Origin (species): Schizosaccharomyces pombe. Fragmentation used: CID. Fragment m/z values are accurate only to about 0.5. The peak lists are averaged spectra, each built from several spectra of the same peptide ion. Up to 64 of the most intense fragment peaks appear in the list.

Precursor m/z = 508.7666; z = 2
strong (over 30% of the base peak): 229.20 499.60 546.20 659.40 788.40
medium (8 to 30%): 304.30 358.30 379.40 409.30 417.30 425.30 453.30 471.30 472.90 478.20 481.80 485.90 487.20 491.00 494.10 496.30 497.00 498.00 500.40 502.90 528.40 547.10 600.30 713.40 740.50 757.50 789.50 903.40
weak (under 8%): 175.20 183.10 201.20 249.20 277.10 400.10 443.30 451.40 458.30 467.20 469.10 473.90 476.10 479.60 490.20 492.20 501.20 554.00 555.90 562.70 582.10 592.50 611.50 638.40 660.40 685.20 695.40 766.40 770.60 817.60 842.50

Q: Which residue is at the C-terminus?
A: It is arginine (R).

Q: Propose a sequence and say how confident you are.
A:
  IDELEIER - 0.99

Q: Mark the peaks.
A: 175.20 y1+, 201.20 a2+, 229.20 b2+, 304.30 y2+, 358.30 b3+, 417.30 y3+, 453.30 b4-H2O+, 471.30 b4+, 499.60 prec-H2O++, 528.40 y4-H2O+, 546.20 y4+, 547.10 y4+ isotope, 600.30 b5+, 659.40 y5+, 660.40 y5+ isotope, 695.40 b6-H2O+, 713.40 b6+, 770.60 y6-H2O+, 788.40 y6+, 789.50 y6+ isotope, 842.50 b7+, 903.40 y7+

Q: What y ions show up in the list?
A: y1, y2, y3, y4, y5, y6 and y7.